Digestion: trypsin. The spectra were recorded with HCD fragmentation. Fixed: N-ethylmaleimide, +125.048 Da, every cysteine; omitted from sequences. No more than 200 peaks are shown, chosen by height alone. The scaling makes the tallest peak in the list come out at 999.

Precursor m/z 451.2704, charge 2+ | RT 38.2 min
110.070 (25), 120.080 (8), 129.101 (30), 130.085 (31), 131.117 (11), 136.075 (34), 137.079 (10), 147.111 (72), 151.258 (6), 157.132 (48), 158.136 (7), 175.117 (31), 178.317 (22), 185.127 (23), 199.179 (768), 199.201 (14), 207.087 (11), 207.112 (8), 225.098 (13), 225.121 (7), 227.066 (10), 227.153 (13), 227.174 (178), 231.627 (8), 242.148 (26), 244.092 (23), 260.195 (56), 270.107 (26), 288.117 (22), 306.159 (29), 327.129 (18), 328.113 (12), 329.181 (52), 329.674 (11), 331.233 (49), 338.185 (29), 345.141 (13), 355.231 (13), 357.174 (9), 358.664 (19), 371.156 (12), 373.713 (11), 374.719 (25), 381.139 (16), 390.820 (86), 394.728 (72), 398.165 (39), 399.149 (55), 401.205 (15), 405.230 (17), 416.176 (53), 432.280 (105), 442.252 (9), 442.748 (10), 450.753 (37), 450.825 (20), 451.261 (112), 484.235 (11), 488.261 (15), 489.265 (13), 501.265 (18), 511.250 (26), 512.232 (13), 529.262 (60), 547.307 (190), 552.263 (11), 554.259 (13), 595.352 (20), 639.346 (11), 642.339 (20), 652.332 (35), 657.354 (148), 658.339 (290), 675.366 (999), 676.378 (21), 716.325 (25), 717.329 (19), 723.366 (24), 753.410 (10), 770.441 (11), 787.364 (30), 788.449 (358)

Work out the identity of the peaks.
129.101 -> y1-H2O | 130.085 -> y1-NH3 | 147.111 -> y1 | 157.132 -> int(AL-CO) | 158.136 -> int(AL-CO) M+1 | 185.127 -> int(AL) | 199.179 -> a2 | 227.174 -> b2 | 242.148 -> int(LQ) | 244.092 -> int(QD) | 260.195 -> y2 | 270.107 -> int(DTA-H2O) | 288.117 -> int(DTA) | 327.129 -> int(QDT-H2O) | 329.181 -> y6-H2O^2 | 329.674 -> y6-NH3^2 | 331.233 -> y3 | 338.185 -> y6^2 | 345.141 -> int(QDT) | 355.231 -> b3 | 357.174 -> int(LQD) | 394.728 -> y7^2 | 416.176 -> int(QDTA) | 432.280 -> y4 | 547.307 -> y5 | 642.339 -> b6 | 657.354 -> y6-H2O | 658.339 -> y6-NH3 | 675.366 -> y6 | 770.441 -> y7-H2O | 788.449 -> y7

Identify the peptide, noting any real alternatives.
LLQDTALK
Chance of being right: 0.99
Lower-ranked matches: nothing close